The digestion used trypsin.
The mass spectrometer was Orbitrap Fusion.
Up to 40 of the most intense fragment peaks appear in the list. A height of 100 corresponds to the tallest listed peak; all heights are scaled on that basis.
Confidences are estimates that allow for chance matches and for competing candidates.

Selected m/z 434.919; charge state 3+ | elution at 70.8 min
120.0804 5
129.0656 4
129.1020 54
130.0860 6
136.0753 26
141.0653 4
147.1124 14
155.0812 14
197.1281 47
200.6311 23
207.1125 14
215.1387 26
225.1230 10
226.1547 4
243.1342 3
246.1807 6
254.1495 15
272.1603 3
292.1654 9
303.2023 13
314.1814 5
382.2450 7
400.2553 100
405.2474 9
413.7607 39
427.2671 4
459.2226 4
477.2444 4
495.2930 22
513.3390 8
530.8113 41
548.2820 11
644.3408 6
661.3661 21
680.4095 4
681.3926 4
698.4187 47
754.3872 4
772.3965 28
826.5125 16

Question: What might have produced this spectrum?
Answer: ELAYKGQIPGVK
Estimated confidence: 99%
Also possible: none

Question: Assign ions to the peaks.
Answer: 129.10 -> y1-H2O | 130.09 -> y1-NH3 | 136.08 -> imm Y | 147.11 -> y1 | 155.08 -> int(PG) | 200.63 -> y4++ | 215.14 -> a2 | 225.12 -> b2-H2O | 243.13 -> b2 | 246.18 -> y2 | 254.15 -> int(PGV) | 292.17 -> int(YK) | 303.20 -> y3 | 314.18 -> int(KGQ) | 382.25 -> y4-H2O | 400.26 -> y4 | 405.25 -> y8-NH3++ | 413.76 -> y8++ | 427.27 -> int(KGQI) | 459.22 -> b4-H2O | 477.24 -> int(YKGQ) | 495.29 -> y9++ | 513.34 -> y5 | 530.81 -> y10++ | 644.34 -> b6-H2O | 681.39 -> y7-NH3 | 698.42 -> y7 | 772.40 -> b7-H2O | 826.51 -> y8

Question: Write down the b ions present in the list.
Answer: b2.

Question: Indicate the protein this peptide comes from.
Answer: Small ribosomal subunit protein uS14 (rpsZ, A0A3E2V8R2, Enterocloster citroniae), residues 46 to 57.

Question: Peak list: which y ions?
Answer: y1, y2, y3, y4, y5, y7, y8, y9 and y10.